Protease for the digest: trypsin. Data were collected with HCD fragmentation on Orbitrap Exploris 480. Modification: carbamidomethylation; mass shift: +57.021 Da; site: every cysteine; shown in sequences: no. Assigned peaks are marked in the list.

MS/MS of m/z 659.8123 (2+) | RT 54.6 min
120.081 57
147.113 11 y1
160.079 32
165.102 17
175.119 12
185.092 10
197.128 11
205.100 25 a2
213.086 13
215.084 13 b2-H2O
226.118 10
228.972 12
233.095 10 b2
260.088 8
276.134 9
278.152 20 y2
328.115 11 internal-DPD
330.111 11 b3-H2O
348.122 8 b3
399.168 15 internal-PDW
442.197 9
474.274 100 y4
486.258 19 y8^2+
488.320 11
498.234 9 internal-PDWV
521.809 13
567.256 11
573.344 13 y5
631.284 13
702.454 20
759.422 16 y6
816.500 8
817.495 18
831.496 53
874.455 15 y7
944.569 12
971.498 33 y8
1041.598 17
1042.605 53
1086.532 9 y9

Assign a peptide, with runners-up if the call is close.
MTDPDWVPVMK [99%]

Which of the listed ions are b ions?
b2 and b3.

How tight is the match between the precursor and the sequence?
Expected m/z 659.8121; deviation +0.2 ppm.